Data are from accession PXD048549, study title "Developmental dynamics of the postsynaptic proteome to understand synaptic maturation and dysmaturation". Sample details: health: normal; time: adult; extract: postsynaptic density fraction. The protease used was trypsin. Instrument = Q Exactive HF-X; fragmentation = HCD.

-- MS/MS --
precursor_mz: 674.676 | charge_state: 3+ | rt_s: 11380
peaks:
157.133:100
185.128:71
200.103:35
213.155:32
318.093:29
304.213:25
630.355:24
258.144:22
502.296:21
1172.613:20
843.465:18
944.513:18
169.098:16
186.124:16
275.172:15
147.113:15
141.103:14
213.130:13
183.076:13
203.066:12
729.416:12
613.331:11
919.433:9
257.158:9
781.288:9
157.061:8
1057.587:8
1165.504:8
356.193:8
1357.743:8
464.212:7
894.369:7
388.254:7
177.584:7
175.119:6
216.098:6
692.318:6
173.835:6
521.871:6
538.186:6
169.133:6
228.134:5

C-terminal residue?
Lysine (K)

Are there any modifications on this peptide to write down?
None to report.

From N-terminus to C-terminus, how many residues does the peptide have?
Peptide length = 18 residues.

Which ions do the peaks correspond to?
  147.113 y1
  157.133 a2
  185.128 b2
  186.124 internal GK
  203.066 internal SD
  216.098 internal TN
  228.134 internal VQ
  257.158 y2-H2O
  258.144 y2-NH3
  275.172 y2
  318.093 internal SDD
  356.193 internal QNL
  388.254 y3
  464.212 internal DYGK
  502.296 y4
  613.331 y5-NH3
  630.355 y5
  729.416 y6
  843.465 y7
  919.433 y16++
  944.513 y8
  1057.587 y9
  1172.613 y10
  1357.743 y12

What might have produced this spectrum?
LASDDYGKDLTNVQNLQK
Certainty: 0.99
Alternative assignments: none close

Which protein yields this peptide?
Spectrin alpha chain, non-erythrocytic 1 (Sptan1, P16546, Mus musculus), residues 701 to 718; number of other genes with the same peptide: 1.

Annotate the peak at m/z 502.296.
Peak at m/z 502.296, assigned y4: the last 4 residues (NLQK), charge 1+.